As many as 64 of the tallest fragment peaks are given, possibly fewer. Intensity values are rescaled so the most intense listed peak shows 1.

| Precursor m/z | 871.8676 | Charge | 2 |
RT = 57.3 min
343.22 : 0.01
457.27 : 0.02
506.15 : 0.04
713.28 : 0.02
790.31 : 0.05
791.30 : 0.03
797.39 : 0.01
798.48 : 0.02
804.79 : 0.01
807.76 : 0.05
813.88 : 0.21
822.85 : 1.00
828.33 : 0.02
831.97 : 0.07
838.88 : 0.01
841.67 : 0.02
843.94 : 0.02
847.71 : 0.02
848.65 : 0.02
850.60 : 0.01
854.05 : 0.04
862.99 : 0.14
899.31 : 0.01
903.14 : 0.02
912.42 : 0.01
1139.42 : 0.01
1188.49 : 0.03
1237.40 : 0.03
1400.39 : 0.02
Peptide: [+229.1629]-ASS[+79.9663]C[+57.0215]ETYEYPAR
Chance of being right: 55%
Next best: [+229.1629]-AS[+79.9663]SC[+57.0215]ETYEYPAR, probability 35%
These differ only in where the modification sits.
Protein match: GRB2-associated-binding protein 2 (Gab2, Q9Z1S8) | Protein positions: 400-411 | Precursor neutral mass: 1741.721 Da
Fragment matches for the first candidate: {"343.22": "y3", "506.15": "y4", "1188.49": "y9", "1237.40": "b8", "457.27": "b3-98", "1139.42": "b8-98", "822.85": "precursor-98^2", "862.99": "precursor-18^2"}

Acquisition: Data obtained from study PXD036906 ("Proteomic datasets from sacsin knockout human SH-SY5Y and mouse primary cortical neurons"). Biological source: Mus musculus. Digestion was done with trypsin. Peptide fragmentation: CID. Fragment tolerance: 0.5 m/z.